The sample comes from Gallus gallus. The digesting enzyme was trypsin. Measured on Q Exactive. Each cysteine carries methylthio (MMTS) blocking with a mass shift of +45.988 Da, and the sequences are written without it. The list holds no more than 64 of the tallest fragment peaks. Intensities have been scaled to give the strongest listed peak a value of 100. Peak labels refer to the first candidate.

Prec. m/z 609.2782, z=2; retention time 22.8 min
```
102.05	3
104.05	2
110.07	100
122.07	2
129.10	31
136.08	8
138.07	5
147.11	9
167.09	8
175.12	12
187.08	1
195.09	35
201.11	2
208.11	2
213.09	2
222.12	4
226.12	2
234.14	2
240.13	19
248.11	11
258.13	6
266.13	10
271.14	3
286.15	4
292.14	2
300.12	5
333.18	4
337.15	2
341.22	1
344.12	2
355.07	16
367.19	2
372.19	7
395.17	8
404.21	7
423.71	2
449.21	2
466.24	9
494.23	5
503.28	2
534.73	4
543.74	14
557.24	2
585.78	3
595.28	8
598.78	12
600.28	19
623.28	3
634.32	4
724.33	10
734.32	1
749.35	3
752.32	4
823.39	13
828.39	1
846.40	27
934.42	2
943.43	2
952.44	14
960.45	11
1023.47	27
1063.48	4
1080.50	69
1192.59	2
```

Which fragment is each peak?
175.12 y1 +R, 466.24 y3 +YQ, 595.28 y4 +E, 724.33 y5 +E, 823.39 y6 +V, 952.44 y7 +E, 1023.47 y8 +A, 1080.50 y9 +G, 195.09 b2 +HG, 266.13 b3 +A, 395.17 b4 +E, 494.23 b5 +V, 623.28 b6 +E, 752.32 b7 +E, 286.15 y2-NH3, 449.21 y3-NH3, 934.42 y7-H2O, 1063.48 y9-NH3, 248.11 b3-H2O, 734.32 b7-H2O, 600.28 parent-H2O 2+, 110.07 imm. H, 136.08 imm. Y

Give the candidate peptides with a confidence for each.
HGAEVEEYQR
Confidence: 0.99
Likely also present: EKNPDMVAGEK [z=2] - 333.18 y3, 372.19 b3, 404.21 y4, 503.28 y5, 634.32 y6, 749.35 y7, 846.40 y8, 960.45 y9